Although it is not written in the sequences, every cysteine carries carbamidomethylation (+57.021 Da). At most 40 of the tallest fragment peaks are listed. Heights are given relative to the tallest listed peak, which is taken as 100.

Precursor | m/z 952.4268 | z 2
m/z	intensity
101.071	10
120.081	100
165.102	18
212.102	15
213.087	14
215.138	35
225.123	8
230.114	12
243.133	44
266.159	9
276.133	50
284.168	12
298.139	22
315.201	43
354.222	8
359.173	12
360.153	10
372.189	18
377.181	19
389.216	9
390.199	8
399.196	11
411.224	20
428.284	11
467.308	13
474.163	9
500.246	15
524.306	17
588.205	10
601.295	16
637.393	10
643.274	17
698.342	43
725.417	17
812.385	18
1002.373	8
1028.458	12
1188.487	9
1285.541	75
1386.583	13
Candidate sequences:
1. ELFQTPCTDNPTTDEK[+8.0142], almost certain, 99%
Mods: a heavy SILAC label on K16
Mass error: -0.3 ppm
Protein: Proliferation marker protein Ki-67 (MKI67, P46013)
Position in protein: 1837-1852
Taxon: Homo sapiens
Precursor neutral mass: 1902.839 Da
Peak labels: 101.071 is Q immonium; 120.081 is F immonium; 212.102 is NP internal; 215.138 is a2; 225.123 is b2-H2O; 230.114 is QT internal; 243.133 is b2; 266.159 is y2-H2O; 276.133 is FQ internal; 284.168 is y2; 359.173 is FQT-H2O internal; 372.189 is b3-H2O; 377.181 is FQT internal; 389.216 is LFQ internal; 390.199 is b3; 399.196 is y3; 474.163 is PCTD internal; 500.246 is y4; 588.205 is PCTDN internal; 601.295 is y5; 643.274 is y11^2; 698.342 is y6; 812.385 is y7; 1028.458 is y9; 1188.487 is y10; 1285.541 is y11; 1386.583 is y12

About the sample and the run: Sampled organism(s): Homo sapiens. Sample conditions: strain: HEK293T; material: nuclear extract pull-down; extract: mononucleosome pull-down, in-gel digest; bait: H2AK119ub1 mononucleosome and unmodified H2A mononucleosome mixed. Cleaved with trypsin. Instrument = Q Exactive; fragmentation = HCD.